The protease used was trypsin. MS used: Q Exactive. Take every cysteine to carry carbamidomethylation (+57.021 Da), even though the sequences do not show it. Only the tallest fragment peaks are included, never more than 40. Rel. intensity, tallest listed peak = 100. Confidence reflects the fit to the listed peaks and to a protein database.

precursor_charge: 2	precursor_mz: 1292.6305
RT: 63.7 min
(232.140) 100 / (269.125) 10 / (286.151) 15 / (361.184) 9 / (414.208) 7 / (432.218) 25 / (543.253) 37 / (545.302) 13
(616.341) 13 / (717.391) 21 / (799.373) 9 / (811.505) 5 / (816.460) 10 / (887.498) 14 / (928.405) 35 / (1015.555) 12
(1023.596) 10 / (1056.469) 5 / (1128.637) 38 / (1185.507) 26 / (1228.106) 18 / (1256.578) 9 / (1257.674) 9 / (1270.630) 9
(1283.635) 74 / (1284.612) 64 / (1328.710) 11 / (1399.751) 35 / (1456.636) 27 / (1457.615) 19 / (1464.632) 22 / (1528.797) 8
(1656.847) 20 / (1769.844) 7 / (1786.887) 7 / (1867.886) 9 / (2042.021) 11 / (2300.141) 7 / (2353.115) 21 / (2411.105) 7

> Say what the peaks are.
232.140 [y2], 361.184 [y3], 432.218 [y4], 545.302 [y5], 616.341 [y6], 717.391 [y7], 816.460 [y8], 887.498 [y9], 1015.555 [y10], 1128.637 [y11], 1257.674 [y12], 1328.710 [y13], 1399.751 [y14], 1528.797 [y15], 1656.847 [y16], 2042.021 [y19], 1228.106 [y22^2], 286.151 [b2], 414.208 [b3], 543.253 [b4], 799.373 [b6], 928.405 [b7], 1056.469 [b8], 1185.507 [b9], 1456.636 [b12], 1867.886 [b16], 2353.115 [b21], 269.125 [b2-17], 1283.635 [p-18^2]

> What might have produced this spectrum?
ERQEQQEQEAAELQAVTAIAEGR
P(correct): 0.99

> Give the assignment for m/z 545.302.
m/z 545.302 is identified as y5, representing the last 5 residues (IAEGR), charge 1+.

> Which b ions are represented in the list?
b2, b3, b4, b6, b7, b8, b9, b12, b16 and b21.

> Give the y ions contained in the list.
y2, y3, y4, y5, y6, y7, y8, y9, y10, y11, y12, y13, y14, y15, y16, y19 and y22.

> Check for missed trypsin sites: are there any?
Uncut after R2; total 1.